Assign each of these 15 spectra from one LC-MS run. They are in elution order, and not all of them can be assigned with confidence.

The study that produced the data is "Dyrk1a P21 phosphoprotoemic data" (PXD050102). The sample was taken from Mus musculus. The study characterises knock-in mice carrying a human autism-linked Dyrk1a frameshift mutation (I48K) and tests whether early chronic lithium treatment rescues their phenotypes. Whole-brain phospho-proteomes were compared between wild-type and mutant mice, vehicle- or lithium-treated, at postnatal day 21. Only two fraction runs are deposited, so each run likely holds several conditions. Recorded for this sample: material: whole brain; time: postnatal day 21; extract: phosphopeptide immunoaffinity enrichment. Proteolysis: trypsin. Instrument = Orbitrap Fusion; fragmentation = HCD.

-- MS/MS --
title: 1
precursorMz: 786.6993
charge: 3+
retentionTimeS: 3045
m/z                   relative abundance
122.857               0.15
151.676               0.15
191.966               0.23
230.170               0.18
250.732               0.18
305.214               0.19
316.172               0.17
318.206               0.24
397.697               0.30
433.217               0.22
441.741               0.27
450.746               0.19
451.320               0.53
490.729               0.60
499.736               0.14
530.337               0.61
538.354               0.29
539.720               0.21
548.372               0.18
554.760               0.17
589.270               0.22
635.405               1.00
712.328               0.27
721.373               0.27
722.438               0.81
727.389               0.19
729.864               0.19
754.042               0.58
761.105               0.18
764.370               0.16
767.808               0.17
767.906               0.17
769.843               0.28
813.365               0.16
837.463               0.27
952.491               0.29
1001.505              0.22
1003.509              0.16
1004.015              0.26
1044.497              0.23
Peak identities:
  451.320 y1 +K[+304.2071]
  538.354 y2 +S
  635.405 y3 +P
  318.206 y3(2+)
  722.438 y4 +S
  837.463 y5 +D
  952.491 y6 +D
  539.720 b6(2+)
  530.337 b2-H3PO4
  397.697 b4-H3PO4(2+)
  433.217 b5-H3PO4(2+)
  490.729 b6-H3PO4(2+)
  554.760 b7-H3PO4(2+)
  712.328 b10-H3PO4(2+)
  769.843 b11-H3PO4(2+)
  813.365 b12-H3PO4(2+)
  754.042 precursor-H3PO4(3+)
  305.214 intact tag
Putative peptide: [+304.2071]-RS[+79.9663]PS[+79.9663]ADQSLDDSPSK[+304.2071], 99%

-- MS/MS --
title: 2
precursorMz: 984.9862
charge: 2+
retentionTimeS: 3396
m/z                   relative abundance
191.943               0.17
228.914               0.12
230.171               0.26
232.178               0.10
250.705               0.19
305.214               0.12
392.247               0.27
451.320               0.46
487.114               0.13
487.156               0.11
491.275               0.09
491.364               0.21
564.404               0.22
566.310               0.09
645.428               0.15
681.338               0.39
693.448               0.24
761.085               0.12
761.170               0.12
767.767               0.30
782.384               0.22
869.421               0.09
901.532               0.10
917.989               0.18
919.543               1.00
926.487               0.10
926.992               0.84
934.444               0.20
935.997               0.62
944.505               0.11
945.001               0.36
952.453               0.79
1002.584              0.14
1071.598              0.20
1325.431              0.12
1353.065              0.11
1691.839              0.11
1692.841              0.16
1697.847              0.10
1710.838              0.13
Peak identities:
  451.320 y1 +K[+304.2071]
  564.404 y2 +L
  693.448 y3 +E
  919.543 y5 +PE
  392.247 b1 +[+304.2071]-S
  566.310 b3 +SS
  681.338 b4 +D
  782.384 b5 +T
  869.421 b6 +S
  901.532 y5-H2O
  1002.584 y6-H3PO4
  952.453 b7-H3PO4
  935.997 precursor-H3PO4(2+)
  305.214 intact tag
Putative peptide: [+304.2071]-SSSDTST[+79.9663]PEELK[+304.2071], 99%

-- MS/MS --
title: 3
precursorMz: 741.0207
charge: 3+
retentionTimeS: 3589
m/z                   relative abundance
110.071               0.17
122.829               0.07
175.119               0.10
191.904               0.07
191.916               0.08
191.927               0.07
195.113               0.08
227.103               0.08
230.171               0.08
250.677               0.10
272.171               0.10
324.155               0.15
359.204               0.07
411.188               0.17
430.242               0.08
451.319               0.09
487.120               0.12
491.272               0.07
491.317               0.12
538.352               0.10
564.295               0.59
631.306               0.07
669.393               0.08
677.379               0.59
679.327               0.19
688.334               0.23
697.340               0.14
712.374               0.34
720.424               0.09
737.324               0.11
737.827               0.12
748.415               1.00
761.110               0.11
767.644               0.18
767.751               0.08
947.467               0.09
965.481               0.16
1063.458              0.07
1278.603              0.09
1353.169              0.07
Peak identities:
  175.119 y1 +R
  272.171 y2 +P
  359.204 y3 +S
  430.242 y4 +A
  712.374 y7 +PGQ
  1063.458 y10 +PSS[+79.9663]
  737.324 y14(2+)
  564.295 b3 +[+304.2071]-SGD
  677.379 b4 +L
  748.415 b5 +A
  965.481 y10-H3PO4
  1278.603 y13-H3PO4
  688.334 y14-H3PO4(2+)
  720.424 a5
  195.113 int. PP
  227.103 int. PE
  324.155 int. PPE
  411.188 int. PPES
  737.827 y14(2+) isotope
Putative peptide: [+304.2071]-SGDLAPPESPSS[+79.9663]PGQASPR, 90%; alternatively [+304.2071]-SGDLAPPESPS[+79.9663]SPGQASPR, 10%
Same sequence; the site is what is uncertain.

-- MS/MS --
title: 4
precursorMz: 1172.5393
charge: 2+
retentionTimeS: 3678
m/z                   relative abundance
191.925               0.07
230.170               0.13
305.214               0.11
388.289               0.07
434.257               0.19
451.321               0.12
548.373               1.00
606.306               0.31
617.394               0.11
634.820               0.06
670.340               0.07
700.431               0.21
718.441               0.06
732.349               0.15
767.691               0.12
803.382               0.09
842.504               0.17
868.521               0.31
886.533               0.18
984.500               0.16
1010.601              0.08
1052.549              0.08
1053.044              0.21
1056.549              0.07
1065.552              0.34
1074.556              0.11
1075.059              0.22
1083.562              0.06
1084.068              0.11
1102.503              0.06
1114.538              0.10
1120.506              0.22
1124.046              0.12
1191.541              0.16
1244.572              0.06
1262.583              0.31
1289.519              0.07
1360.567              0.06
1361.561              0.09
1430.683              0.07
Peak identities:
  451.321 y1 +K[+304.2071]
  548.373 y2 +P
  984.500 y6
  434.257 b1 +[+304.2071]-E
  606.306 b3 +GD
  1289.519 b10
  1360.567 b11 +A
  617.394 y3-H3PO4
  718.441 y4-H3PO4
  886.533 y6-H3PO4
  732.349 b5-H3PO4
  803.382 b6-H3PO4
  1120.506 b9-H3PO4
  1191.541 b10-H3PO4
  1262.583 b11-H3PO4
  1430.683 b13-H3PO4
  305.214 intact tag
  1361.561 b11 isotope
Putative peptide: [+304.2071]-EGDGS[+79.9663]ATTDAAPATS[+79.9663]PK[+304.2071], 60%; alternatively [+304.2071]-EGDGSATT[+79.9663]DAAPATS[+79.9663]PK[+304.2071], 20%; alternatively [+304.2071]-EGDGSAT[+79.9663]TDAAPATS[+79.9663]PK[+304.2071], 15%
Same sequence; the site is what is uncertain.

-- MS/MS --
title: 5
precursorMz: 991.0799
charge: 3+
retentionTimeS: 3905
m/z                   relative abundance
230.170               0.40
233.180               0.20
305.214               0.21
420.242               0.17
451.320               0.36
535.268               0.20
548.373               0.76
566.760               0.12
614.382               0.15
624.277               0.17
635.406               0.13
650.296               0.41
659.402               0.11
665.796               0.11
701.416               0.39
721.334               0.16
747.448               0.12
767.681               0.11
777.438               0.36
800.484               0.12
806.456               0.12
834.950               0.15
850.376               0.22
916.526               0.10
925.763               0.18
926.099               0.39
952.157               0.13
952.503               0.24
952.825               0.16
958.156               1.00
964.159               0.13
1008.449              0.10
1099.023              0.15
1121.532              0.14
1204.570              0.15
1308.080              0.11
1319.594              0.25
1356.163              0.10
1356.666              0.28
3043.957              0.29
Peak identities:
  451.320 y1 +K[+304.2071]
  614.382 y2 +Y
  701.416 y3 +S
  800.484 y4 +V
  566.760 b7-H3PO4(2+)
  624.277 b8-H3PO4(2+)
  305.214 intact tag
Putative peptide: [+304.2071]-EDRENS[+79.9663]DDT[+79.9663]EEEEEVSYK[+304.2071], 90%

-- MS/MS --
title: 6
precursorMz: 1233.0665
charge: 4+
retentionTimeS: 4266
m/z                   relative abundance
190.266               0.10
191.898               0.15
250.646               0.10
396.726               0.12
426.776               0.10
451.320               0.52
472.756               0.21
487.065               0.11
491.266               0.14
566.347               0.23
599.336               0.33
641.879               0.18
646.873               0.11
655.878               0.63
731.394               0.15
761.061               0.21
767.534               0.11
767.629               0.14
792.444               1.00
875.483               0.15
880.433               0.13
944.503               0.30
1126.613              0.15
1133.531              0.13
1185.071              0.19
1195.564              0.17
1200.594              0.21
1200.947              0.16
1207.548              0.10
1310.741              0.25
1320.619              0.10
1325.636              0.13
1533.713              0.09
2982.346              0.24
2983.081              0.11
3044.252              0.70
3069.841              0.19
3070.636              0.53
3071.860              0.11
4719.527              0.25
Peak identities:
  451.320 y1 +K[+304.2071]
  566.347 y2 +D
  792.444 y4 +PE
  396.726 y4(2+)
  426.776 b2(2+) +[+304.2071]-K[+304.2071]D
  599.336 b5(2+) +EES
  1310.741 b6 +I
  655.878 b6(2+)
  875.483 y5-H3PO4
  646.873 b6-H2O(2+)
Putative peptide: [+304.2071]-K[+304.2071]DEESIPM[+15.9949]ETEETHLEDTAESQQNGEEGTST[+79.9663]PEDK[+304.2071], 50%

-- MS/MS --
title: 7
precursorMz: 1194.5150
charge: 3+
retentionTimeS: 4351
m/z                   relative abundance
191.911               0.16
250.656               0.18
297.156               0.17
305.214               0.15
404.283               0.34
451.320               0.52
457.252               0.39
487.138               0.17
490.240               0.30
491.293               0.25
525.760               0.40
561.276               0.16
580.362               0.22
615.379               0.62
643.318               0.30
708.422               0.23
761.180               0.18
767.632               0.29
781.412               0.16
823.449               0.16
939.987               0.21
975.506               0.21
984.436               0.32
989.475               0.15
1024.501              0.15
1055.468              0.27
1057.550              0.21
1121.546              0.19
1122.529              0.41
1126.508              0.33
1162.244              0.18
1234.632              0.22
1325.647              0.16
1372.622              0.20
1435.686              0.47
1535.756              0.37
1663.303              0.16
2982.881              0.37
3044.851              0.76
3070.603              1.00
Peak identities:
  451.320 y1 +K[+304.2071]
  580.362 y2 +E
  708.422 y3 +Q
  823.449 y4 +D
  404.283 b1 +[+304.2071]-V
  1122.529 y7-H3PO4
  1372.622 y9-H3PO4
  1121.546 b8-CH4SO
  1234.632 b9-CH4SO
  305.214 intact tag
Putative peptide: [+304.2071]-VEM[+15.9949]M[+15.9949]SEAALNGNGEDLNSYDS[+79.9663]DDQEK[+304.2071], 85%

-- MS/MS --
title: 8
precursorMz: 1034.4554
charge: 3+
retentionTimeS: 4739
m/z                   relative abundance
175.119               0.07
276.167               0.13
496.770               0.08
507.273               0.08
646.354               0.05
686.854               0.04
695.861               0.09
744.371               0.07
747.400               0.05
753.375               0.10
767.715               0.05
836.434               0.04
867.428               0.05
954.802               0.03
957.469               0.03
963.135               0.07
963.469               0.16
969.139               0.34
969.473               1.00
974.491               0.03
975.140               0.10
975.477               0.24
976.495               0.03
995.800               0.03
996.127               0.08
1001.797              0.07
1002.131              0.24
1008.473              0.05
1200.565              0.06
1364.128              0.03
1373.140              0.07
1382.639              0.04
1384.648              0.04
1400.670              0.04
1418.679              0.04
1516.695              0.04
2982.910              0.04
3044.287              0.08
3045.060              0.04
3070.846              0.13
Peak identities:
  175.119 y1 +R
  276.167 y2 +T
  646.354 y6
  747.400 y7 +T
  507.273 b2 +[+304.2071]-SD
  836.434 b5 +ISE
  496.770 b6(2+) +R
  695.861 b10(2+)
  753.375 b11(2+) +D
  867.428 b13(2+) +VE
  974.491 y10-H3PO4
  686.854 b10-H2O(2+)
  744.371 b11-H2O(2+)
  1001.797 precursor-H3PO4(3+)
Putative peptide: [+304.2071]-SDISERPSVDDVES[+79.9663]ETGS[+79.9663]TGALETR, 45%; alternatively [+304.2071]-SDISERPSVDDVES[+79.9663]ET[+79.9663]GSTGALETR, 20%; alternatively [+304.2071]-SDISERPS[+79.9663]VDDVESETGS[+79.9663]TGALETR, 15%; alternatively [+304.2071]-SDISERPS[+79.9663]VDDVESET[+79.9663]GSTGALETR, 5%
Same sequence; the site is what is uncertain.

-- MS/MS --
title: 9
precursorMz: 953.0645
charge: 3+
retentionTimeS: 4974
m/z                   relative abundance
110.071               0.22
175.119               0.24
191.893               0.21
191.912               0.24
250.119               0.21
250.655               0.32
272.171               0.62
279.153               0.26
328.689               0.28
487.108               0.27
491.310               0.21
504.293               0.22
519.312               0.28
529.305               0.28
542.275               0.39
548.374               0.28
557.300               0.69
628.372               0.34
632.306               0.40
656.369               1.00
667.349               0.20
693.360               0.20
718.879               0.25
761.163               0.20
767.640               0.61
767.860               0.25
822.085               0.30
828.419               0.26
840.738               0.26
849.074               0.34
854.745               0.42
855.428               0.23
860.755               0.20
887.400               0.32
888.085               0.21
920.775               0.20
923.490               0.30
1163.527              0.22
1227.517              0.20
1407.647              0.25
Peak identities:
  175.119 y1 +R
  1227.517 y11
  767.640 y20(3+)
  557.300 b2 +[+304.2071]-DH
  279.153 b2(2+)
  656.369 b3 +V
  328.689 b3(2+)
  1407.647 y13-CH4SO
  923.490 b6-H3PO4
  529.305 a2
  628.372 a3
  110.071 immonium H
Putative peptide: [+304.2071]-DHVPST[+79.9663]PTS[+79.9663]PFGDSM[+15.9949]ESSTELR, 25%; alternatively [+304.2071]-DHVPS[+79.9663]TPTS[+79.9663]PFGDSM[+15.9949]ESSTELR, 15%
Same sequence; the site is what is uncertain.

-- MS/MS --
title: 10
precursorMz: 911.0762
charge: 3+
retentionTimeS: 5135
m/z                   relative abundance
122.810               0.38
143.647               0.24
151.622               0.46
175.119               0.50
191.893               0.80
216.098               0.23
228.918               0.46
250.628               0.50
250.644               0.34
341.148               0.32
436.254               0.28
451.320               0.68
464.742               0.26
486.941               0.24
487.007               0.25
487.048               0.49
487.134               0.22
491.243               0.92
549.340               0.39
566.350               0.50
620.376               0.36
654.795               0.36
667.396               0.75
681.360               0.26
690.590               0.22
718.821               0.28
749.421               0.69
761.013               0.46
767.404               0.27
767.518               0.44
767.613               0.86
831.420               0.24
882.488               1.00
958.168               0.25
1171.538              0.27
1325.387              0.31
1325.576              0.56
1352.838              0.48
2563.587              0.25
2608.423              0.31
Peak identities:
  451.320 y1 +K[+304.2071]
  566.350 y2 +D
  667.396 y3 +T
  882.488 y5 +SQ
  436.254 b1 +[+304.2071]-M
  549.340 b2 +L
  620.376 b3 +A
  749.421 b4 +E
Putative peptide: [+304.2071]-MLAES[+79.9663]DDSGDEESVSQTDK[+304.2071], 35%; alternatively [+304.2071]-MLAESDDSGDEES[+79.9663]VSQTDK[+304.2071], 35%; alternatively [+304.2071]-MLAESDDS[+79.9663]GDEESVSQTDK[+304.2071], 15%
Same sequence; the site is what is uncertain.

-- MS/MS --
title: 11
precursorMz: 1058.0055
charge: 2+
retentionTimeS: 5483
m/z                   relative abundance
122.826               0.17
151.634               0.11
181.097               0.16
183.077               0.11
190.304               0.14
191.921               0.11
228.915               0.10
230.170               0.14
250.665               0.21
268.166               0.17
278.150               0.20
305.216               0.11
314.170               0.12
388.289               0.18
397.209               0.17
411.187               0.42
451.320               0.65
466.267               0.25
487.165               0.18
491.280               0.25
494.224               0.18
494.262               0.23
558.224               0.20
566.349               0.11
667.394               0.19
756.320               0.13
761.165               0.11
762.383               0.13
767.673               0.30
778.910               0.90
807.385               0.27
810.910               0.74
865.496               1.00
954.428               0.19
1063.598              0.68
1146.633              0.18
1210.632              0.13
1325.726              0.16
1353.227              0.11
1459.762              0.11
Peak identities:
  451.320 y1 +K[+304.2071]
  566.349 y2 +D
  667.394 y3 +T
  865.496 y5 +PT
  1063.598 y7 +PT
  1210.632 y8 +M[+15.9949]
  762.383 y11(2+) +PTD
  810.910 y12(2+) +P
  314.170 b3 +[+42.0106]-SAL
  1146.633 y8-CH4SO
  1459.762 y11-CH4SO
  778.910 y12-CH4SO(2+)
  183.077 b2-H2O
  397.209 b4-H3PO4
  494.262 b5-H3PO4
  807.385 b8-H3PO4
  954.428 b9-H3PO4
  411.187 int. PPTD
  558.224 int. PPTDM[+15.9949]
  305.216 intact tag
Putative peptide: [+42.0106]-SALT[+79.9663]PPTDM[+15.9949]PTPTTDK[+304.2071], 98%

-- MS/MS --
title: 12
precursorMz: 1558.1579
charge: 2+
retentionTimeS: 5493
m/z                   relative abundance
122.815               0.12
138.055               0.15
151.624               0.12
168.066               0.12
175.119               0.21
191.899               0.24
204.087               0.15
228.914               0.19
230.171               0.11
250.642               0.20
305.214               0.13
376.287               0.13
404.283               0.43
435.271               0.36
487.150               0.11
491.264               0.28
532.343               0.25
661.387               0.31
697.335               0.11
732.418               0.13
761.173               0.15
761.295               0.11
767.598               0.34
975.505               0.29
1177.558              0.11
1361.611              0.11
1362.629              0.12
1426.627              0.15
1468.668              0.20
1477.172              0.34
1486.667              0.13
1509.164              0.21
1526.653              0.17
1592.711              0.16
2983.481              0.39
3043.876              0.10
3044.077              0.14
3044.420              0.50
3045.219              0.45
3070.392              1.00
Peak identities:
  175.119 y1 +R
  435.271 y3 +FL
  697.335 y5 +M[+15.9949]D
  1426.627 y14
  404.283 b1 +[+304.2071]-V
  532.343 b2 +Q
  661.387 b3 +E
  732.418 b4 +A
  975.505 b6 +QD
  1177.558 b8 +SD
  1362.629 y14-CH4SO
  1592.711 y16-CH4SO
  1361.611 b10-H3PO4
  376.287 a1
  1509.164 precursor-H3PO4(2+)
  305.214 intact tag
Putative peptide: [+304.2071]-VQEAQDSDS[+79.9663]DTEGGATGGEAEM[+15.9949]DFLR, 75%; alternatively [+304.2071]-VQEAQDSDSDT[+79.9663]EGGATGGEAEM[+15.9949]DFLR, 10%
Same sequence; the site is what is uncertain.

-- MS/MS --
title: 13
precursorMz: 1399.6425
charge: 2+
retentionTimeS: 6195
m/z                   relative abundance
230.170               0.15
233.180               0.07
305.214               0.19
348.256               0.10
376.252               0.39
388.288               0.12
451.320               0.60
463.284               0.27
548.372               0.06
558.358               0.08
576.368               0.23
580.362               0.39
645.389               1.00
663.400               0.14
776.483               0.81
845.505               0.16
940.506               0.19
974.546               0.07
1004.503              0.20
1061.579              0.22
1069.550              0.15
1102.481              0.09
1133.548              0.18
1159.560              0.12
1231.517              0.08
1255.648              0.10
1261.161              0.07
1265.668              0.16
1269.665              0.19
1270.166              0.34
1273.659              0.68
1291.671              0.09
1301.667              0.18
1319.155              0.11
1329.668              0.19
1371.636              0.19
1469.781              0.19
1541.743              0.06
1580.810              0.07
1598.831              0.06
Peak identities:
  451.320 y1 +K[+304.2071]
  580.362 y2 +E
  776.483 y4 +PV
  1159.560 y7 +SES[+79.9663]
  1371.636 y9 +PD
  376.252 b1 +[+304.2071]-A
  463.284 b2 +S
  576.368 b3 +L
  1102.481 b7
  1231.517 b8 +E
  845.505 y5-H3PO4
  974.546 y6-H3PO4
  1061.579 y7-H3PO4
  1273.659 y9-H3PO4
  1469.781 y11-H3PO4
  1598.831 y12-H3PO4
  558.358 b3-H2O
  645.389 b4-H3PO4
  1004.503 b7-H3PO4
  1133.548 b8-H3PO4
  1329.668 b10-H3PO4
  1541.743 b12-H3PO4
  348.256 a1
  548.372 a3
  305.214 intact tag
Putative peptide: [+304.2071]-ASLS[+79.9663]PM[+15.9949]DEPVPDSES[+79.9663]PVEK[+304.2071], 98%

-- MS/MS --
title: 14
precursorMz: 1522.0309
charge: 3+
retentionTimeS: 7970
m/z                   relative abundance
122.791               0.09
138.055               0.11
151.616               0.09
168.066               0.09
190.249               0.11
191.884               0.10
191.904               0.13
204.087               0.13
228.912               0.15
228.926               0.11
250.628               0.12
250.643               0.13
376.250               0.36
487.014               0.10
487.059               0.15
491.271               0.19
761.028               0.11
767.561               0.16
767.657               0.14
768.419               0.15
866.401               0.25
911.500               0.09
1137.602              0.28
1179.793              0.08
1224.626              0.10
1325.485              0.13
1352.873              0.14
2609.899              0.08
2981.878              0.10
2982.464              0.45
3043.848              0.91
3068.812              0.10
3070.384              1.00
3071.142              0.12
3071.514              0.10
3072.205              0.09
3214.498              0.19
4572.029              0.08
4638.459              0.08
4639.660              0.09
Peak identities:
  911.500 y5
  1137.602 y7 +PE
  1224.626 y8 +S
  376.250 b1 +[+304.2071]-A
  866.401 b5
  768.419 b5-H3PO4
Putative peptide: [+304.2071]-APS[+79.9663]PEPPTEEVAAETNST[+79.9663]PDDLEAQDALSPETTEEK[+304.2071], 30%; alternatively [+304.2071]-APS[+79.9663]PEPPTEEVAAETNS[+79.9663]TPDDLEAQDALSPETTEEK[+304.2071], 15%; alternatively [+304.2071]-APS[+79.9663]PEPPTEEVAAET[+79.9663]NSTPDDLEAQDALSPETTEEK[+304.2071], 5%
Same sequence; the site is what is uncertain.

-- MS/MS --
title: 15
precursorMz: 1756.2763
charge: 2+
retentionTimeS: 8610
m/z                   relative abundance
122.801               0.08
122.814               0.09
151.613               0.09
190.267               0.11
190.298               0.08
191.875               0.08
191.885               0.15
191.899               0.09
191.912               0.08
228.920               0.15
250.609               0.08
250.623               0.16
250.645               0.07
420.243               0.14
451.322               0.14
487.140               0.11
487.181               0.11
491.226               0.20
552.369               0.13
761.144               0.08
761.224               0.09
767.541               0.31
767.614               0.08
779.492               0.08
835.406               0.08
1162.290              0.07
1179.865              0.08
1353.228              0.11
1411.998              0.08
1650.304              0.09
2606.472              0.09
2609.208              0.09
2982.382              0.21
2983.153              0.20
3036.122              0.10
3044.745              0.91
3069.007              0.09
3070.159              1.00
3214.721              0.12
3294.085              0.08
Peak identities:
  451.322 y1 +K[+304.2071]
  552.369 y2 +T
  779.492 y4 +NI
  420.243 b1 +[+304.2071]-D
Putative peptide: [+304.2071]-DVMS[+79.9663]DETNNEETES[+79.9663]PSQEFVNITK[+304.2071], 20%; alternatively [+304.2071]-DVMS[+79.9663]DETNNEETESPS[+79.9663]QEFVNITK[+304.2071], 10%; alternatively [+304.2071]-DVMSDETNNEETES[+79.9663]PS[+79.9663]QEFVNITK[+304.2071], 10%; alternatively [+304.2071]-DVMSDET[+79.9663]NNEETES[+79.9663]PSQEFVNITK[+304.2071], 5%
Same sequence; the site is what is uncertain.